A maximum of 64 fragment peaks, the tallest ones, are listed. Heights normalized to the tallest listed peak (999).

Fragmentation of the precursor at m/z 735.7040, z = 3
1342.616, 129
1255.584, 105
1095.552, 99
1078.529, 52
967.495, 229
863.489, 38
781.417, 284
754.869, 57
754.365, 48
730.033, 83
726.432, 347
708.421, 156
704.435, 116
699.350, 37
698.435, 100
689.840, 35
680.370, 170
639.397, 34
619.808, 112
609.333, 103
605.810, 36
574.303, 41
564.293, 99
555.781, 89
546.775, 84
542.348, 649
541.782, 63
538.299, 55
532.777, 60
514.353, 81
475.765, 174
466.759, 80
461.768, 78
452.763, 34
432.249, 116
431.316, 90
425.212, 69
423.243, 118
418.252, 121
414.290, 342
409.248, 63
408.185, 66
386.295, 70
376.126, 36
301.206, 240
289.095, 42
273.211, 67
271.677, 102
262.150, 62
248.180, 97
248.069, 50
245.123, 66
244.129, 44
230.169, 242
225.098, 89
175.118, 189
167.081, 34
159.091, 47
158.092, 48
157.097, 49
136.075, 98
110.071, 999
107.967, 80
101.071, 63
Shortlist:
- [TMT6plex]-AIQPSHSC[Carbamidomethyl]QWTAALYSR, 0.99
Modified residues: a TMT 6/10/11-plex tag on the N-terminus and carbamidomethylation on C8; Monoisotopic mass: 2204.1000 Da; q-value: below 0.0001; Source protein: Ubiquitin-associated and SH3 domain-containing protein A (Ubash3a, Q3V3E1); Residues whose order the peaks leave open: none
Assigned peaks:
1342.616, 129 [y11]
1255.584, 105 [y10]
1095.552, 99 [y9]
1078.529, 52 [y9-NH3]
967.495, 229 [y8]
863.489, 38 [b6]
781.417, 284 [y7]
754.869, 57 [b11-H2O++ M+1]
754.365, 48 [b11-H2O++]
730.033, 83 [precursor-NH3+++]
726.432, 347 [b5]
708.421, 156 [b5-H2O]
704.435, 116 [none]
699.350, 37 [none]
698.435, 100 [a5]
689.840, 35 [none]
680.370, 170 [y6]
639.397, 34 [b4]
619.808, 112 [b9++]
609.333, 103 [y5]
605.810, 36 [none]
574.303, 41 [none]
564.293, 99 [none]
555.781, 89 [b8++]
546.775, 84 [b8-H2O++]
542.348, 649 [b3]
541.782, 63 [none]
538.299, 55 [y4]
532.777, 60 [none]
514.353, 81 [a3]
475.765, 174 [b7++]
466.759, 80 [b7-H2O++]
461.768, 78 [none]
452.763, 34 [none]
432.249, 116 [b6++]
431.316, 90 [none]
425.212, 69 [y3]
423.243, 118 [b6-H2O++]
418.252, 121 [none]
414.290, 342 [b2]
409.248, 63 [none]
408.185, 66 [y3-NH3]
386.295, 70 [a2]
376.126, 36 [internal-SC[Carbamidomethyl]Q]
301.206, 240 [b1]
289.095, 42 [internal-C[Carbamidomethyl]Q]
273.211, 67 [a1]
271.677, 102 [none]
262.150, 62 [y2]
248.180, 97 [none]
248.069, 50 [internal-SC[Carbamidomethyl]]
245.123, 66 [y2-NH3]
244.129, 44 [internal-TAA]
230.169, 242 [tag ion]
225.098, 89 [internal-SH]
175.118, 189 [y1]
167.081, 34 [none]
159.091, 47 [W immonium]
158.092, 48 [y1-NH3]
157.097, 49 [none]
136.075, 98 [Y immonium]
110.071, 999 [H immonium]
107.967, 80 [none]
101.071, 63 [Q immonium]

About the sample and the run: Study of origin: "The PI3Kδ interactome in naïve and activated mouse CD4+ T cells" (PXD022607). The origin of the sample is Mus musculus. Conditions of this sample: material: CD4+ T cell blasts; extract: streptavidin affinity purification; mixed: p110δ-AviTag vs control pull-down, unstimulated vs TCR-stimulated. The protease used was trypsin. Fragment spectra were generated by HCD and measured on Q Exactive Plus.